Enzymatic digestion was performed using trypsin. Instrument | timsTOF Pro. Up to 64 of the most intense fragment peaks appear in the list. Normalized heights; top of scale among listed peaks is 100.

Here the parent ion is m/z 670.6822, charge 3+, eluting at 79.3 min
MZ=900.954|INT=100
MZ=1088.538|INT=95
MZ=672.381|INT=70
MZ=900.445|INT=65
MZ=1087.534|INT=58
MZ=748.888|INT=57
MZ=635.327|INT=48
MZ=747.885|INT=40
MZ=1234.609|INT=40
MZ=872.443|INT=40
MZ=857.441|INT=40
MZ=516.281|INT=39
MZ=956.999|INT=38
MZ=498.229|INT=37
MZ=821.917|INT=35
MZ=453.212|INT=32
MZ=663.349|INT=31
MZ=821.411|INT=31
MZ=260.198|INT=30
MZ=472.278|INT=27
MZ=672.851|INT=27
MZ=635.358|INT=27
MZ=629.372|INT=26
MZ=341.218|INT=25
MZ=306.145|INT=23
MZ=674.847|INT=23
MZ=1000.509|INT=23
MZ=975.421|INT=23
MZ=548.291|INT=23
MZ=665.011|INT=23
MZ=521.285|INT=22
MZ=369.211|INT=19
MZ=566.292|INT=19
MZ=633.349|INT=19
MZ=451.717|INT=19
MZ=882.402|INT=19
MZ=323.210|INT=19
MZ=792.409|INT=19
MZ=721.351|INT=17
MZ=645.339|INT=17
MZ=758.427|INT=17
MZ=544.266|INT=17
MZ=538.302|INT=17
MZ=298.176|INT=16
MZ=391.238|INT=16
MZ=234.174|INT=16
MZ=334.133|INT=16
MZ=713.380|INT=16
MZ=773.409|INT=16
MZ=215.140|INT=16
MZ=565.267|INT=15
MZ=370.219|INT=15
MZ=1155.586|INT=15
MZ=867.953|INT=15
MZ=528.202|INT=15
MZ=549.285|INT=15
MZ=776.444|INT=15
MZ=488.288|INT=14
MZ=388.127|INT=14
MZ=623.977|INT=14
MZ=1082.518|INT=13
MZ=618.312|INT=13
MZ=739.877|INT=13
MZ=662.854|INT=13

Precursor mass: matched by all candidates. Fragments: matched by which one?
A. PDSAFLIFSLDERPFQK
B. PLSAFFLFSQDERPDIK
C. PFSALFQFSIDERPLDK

Choose B, PLSAFFLFSQDERPDIK. Matched ions (b and y): 1 for A, 16 for B and 6 for C.

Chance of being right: 99%
Matched peaks: [(260.198, "y2"), (472.278, "y4"), (872.443, "y7"), (1000.509, "y8"), (1087.534, "y9"), (544.266, "y9^2"), (1234.609, "y10"), (747.885, "y12^2"), (821.411, "y13^2"), (900.445, "y15^2"), (956.999, "y16^2"), (298.176, "b3"), (369.211, "b4"), (516.281, "b5"), (663.349, "b6"), (776.444, "b7"), (645.339, "b6-H2O"), (758.427, "b7-H2O"), (341.218, "a4"), (488.288, "a5"), (635.358, "a6"), (665.011, "parent-NH3^3"), (306.145, "int(SAF)"), (453.212, "int(SAFF)"), (498.229, "int(DERP)"), (821.917, "y13^2+i"), (900.954, "y15^2+i")]